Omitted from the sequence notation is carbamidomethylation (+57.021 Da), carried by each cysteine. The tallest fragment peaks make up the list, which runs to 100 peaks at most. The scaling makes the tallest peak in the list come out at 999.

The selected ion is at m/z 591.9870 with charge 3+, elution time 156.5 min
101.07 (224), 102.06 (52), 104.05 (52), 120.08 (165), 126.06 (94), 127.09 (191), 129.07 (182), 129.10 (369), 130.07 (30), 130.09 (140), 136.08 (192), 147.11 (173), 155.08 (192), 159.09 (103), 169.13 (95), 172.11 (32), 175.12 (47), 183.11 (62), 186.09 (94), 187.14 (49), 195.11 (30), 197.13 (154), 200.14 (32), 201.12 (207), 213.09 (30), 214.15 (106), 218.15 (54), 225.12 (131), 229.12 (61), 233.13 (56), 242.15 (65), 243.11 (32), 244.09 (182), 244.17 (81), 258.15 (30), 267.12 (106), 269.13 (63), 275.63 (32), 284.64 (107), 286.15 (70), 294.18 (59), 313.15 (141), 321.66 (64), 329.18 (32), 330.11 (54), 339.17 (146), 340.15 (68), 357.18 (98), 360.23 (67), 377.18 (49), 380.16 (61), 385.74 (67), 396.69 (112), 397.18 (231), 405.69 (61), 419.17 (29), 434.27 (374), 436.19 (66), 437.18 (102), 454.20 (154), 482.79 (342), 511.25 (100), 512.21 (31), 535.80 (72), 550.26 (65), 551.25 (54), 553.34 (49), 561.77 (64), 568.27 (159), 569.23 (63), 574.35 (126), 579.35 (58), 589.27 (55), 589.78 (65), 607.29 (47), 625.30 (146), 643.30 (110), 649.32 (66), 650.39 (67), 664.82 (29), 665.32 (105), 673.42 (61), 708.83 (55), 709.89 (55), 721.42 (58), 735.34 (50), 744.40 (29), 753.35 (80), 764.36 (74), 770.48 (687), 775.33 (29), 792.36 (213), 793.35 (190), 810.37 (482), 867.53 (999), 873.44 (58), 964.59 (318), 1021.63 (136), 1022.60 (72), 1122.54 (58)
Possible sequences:
1) QLDPGGGQGPPPVTLAAAK, 99%
Share of listed intensity explained: 68%; Bonds covered: 14 of 18; Observed mass: 1772.939 Da
Labelled peaks:
| m/z | ion |
|---|---|
| 101.07 | a1+ |
| 127.09 | internal-PG-CO |
| 129.10 | y1-H2O+ |
| 130.09 | y1-NH3+ |
| 147.11 | y1+ |
| 155.08 | internal-PG |
| 169.13 | internal-PV-CO |
| 186.09 | internal-GQ |
| 195.11 | internal-PP |
| 197.13 | internal-PV |
| 200.14 | y2-H2O+ |
| 201.12 | y2-NH3+ |
| 213.09 | internal-DP |
| 214.15 | a2+ |
| 218.15 | y2+ |
| 225.12 | b2-NH3+ |
| 229.12 | internal-LD |
| 242.15 | b2+ |
| 243.11 | internal-GGQ |
| 269.13 | internal-PGGG |
| 294.18 | internal-PPV |
| 329.18 | a3+ |
| 339.17 | b3-H2O+ |
| 340.15 | b3-NH3+ |
| 357.18 | b3+ |
| 360.23 | y4+ |
| 385.74 | y8++ |
| 397.18 | internal-PGGGQ |
| 434.27 | y9++ |
| 454.20 | internal-PGGGQG |
| 482.79 | y10++ |
| 511.25 | b5+ |
| 550.26 | b6-H2O+ |
| 551.25 | b6-NH3+ |
| 553.34 | internal-PVTLAA |
| 568.27 | b6+ |
| 574.35 | y6+ |
| 579.35 | internal-PPVTLA |
| 607.29 | b7-H2O+ |
| 625.30 | b7+ |
| 673.42 | y7+ |
| 735.34 | b8-H2O+ |
| 753.35 | b8+ |
| 770.48 | y8+ |
| 792.36 | b9-H2O+ |
| 793.35 | b9-NH3+ |
| 810.37 | b9+ |
| 867.53 | y9+ |
| 964.59 | y10+ |

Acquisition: The sample was taken from Homo sapiens. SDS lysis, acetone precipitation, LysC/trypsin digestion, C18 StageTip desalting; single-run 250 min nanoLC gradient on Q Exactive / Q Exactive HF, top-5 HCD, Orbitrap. Conditions of this sample: material: cell line; strain: PEO1. Proteins were digested with trypsin. The fragments were produced by HCD.